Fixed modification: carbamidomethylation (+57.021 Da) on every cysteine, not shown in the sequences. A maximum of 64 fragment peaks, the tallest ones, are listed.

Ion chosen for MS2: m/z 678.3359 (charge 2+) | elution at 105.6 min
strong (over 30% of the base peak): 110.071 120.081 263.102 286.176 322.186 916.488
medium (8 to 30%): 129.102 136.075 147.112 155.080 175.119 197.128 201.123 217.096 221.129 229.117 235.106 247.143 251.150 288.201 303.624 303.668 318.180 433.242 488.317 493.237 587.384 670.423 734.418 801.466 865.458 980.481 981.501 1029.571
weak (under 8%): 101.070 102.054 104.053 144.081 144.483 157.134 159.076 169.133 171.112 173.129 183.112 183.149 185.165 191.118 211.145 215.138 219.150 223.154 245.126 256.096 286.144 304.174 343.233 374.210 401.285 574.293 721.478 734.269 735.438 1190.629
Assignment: FDIDMM[Oxidation]VSLLR [probable]
Chemical formula: C59H98N14O18S2
Precursor mass error: -3.9 ppm
Protein: Mitochondrial assembly of ribosomal large subunit protein 1 (MALSU1, Q96EH3)
Protein's organism: Homo sapiens
Measured neutral mass: 1354.657 Da
Fragment ions:
120.08 imm F
263.10 b2
916.49 y8-CH4SO
175.12 y1
488.32 y4
980.48 y8
235.11 a2
801.47 y7-CH4SO
734.42 y6
587.38 y5
288.20 y2
670.42 y6-CH4SO
865.46 y7
1029.57 y9-CH4SO
401.29 y3
104.05 imm M

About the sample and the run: The study's record names Caenorhabditis elegans and Homo sapiens. For digestion, trypsin was used. Tandem mass spectra were obtained on Q Exactive HF by means of HCD fragmentation.